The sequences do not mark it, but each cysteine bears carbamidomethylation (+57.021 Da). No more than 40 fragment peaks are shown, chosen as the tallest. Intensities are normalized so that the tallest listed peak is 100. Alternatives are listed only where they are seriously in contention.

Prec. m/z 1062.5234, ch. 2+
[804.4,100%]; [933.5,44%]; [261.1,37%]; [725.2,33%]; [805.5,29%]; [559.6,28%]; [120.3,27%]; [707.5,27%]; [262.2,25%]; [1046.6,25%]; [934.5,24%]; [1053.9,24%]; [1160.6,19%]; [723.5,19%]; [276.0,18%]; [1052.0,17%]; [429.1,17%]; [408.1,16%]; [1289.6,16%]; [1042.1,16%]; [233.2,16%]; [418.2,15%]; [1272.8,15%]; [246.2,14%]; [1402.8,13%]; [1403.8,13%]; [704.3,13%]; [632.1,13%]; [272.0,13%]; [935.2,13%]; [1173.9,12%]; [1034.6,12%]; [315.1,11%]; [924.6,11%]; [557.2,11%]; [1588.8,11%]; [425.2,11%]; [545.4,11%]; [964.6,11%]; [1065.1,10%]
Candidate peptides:
1. IFFQWLENIEPWCVSR (confident, 99%)
PTMs: only the fixed ones; Elemental formula: C101H142N24O25S; Matched intensity: 59%; Bond coverage: 10 of 15; Source protein: Valine--tRNA ligase (valS, A0AAX3WGP4); Neutral mass: 2123.032 Da; Residues whose order the peaks leave open: I1-F2, F3-Q4, W12-V14, S15-R16
Annotation:
262.2,y2
707.5,y5
804.4,y6
933.5,y7
1046.6,y8
1160.6,y9
1289.6,y10
1402.8,y11
1588.8,y12
261.1,b2
964.6,b7
704.3,b5-H2O
233.2,a2
1053.9,precursor-H2O²⁺
120.3,imm F
805.5,y6 13C
934.5,y7 13C
1403.8,y11 13C

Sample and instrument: The sample was taken from Methylorubrum extorquens PA1. The study examines how rare-earth elements such as La3+ regulate methanol dehydrogenases and other proteins in the phyllosphere bacterium Methylobacterium extorquens PA1. Proteomes of bacteria recovered from Arabidopsis thaliana leaves (in planta) were compared with those of bacteria grown on plates, and La3+-regulated proteins were identified in defined media. Experimental condition: strain: PA1; material: bacterial cells. The digest was prepared with trypsin. These are HCD spectra acquired on Orbitrap Fusion. Expect fragment mass errors of up to 0.5 m/z.